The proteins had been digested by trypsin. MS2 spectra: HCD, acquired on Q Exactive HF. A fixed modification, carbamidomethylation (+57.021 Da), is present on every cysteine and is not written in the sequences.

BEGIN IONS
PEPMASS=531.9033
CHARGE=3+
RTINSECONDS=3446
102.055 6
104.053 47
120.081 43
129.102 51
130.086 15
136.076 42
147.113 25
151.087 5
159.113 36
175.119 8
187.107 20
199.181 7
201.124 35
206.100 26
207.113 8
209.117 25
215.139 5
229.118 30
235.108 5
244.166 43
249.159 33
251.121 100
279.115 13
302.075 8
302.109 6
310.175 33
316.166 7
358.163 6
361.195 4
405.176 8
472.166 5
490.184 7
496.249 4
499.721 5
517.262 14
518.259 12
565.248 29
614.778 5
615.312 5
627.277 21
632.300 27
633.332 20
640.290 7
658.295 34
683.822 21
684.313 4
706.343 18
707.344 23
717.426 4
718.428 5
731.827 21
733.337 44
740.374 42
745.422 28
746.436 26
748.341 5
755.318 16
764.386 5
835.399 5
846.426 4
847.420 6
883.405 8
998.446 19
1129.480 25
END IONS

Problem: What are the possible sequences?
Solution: MFSVMDKDNSEYK
ID confidence: 0.99
Next best: none

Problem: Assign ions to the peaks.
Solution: a2 251.121; y1-18 129.102; imm M 104.053; imm F 120.081; imm Y 136.076; y11^2+ 658.295; y2 310.175; y9^2+ 565.248; y1 147.113; y9 1129.480; y12^2+ 731.827; y8 998.446; y6 755.318; y1-17 130.086; b2 279.115; y7 883.405; y5 640.290; imm E 102.055; y8^2+ 499.721; y10^2+ 614.778

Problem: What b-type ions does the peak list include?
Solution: b2.

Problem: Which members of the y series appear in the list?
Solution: y1, y2, y5, y6, y7, y8, y9, y10, y11 and y12.

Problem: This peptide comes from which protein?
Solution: Transcriptional regulator (BSQ49_00880, A0A3Q8CWW5, Liquorilactobacillus hordei), residues 63 to 75.